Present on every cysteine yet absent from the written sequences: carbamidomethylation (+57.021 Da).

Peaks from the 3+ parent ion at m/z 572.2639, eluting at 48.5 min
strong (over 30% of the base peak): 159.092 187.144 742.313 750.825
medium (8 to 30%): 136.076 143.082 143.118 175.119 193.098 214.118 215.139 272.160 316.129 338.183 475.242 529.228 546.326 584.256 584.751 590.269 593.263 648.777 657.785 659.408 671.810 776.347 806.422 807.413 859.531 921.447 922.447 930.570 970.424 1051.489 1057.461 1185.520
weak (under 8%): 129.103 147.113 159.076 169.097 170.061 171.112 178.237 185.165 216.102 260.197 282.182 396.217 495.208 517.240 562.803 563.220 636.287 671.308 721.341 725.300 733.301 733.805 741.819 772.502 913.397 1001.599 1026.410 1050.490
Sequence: TLWEQSGHWDHYR
ID confidence: confident
Other contenders: none in contention
Molecular formula: C78H103N23O22; Calculated monoisotopic mass: 1713.7648 Da; Error: +3.0 ppm; Explained intensity: 59%; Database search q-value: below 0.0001
Annotation: a2 at 187.144; y11++ at 750.825; Imm-W at 159.092; y11-NH3++ at 742.313; y10++ at 657.785; y3 at 475.242; y9-NH3++ at 584.751; y10-H2O++ at 648.777; y5 at 776.347; Imm-Y at 136.076; y8 at 1057.461; b2 at 215.139; y4 at 590.269; y1 at 175.119; y9-H2O++ at 584.256; internal WE at 316.129; y7 at 970.424; y9++ at 593.263; y9 at 1185.520; y2 at 338.183; y11-H2O++ at 741.819
Likely co-fragmented peptide: AAAASILGTQIK/2 at m/z 572.34, with b2 at 143.082; y1 at 147.113; b3 at 214.118; y2 at 260.197; y5 at 546.326; y6 at 659.408; y8 at 859.531; y10 at 1001.599

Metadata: Taxonomy: Moorella thermoacetica ATCC 39073. Recorded for this sample: strain: ATCC 39073. The proteins underwent trypsin digestion. Spectra were acquired by HCD fragmentation; the instrument was Orbitrap Fusion Lumos.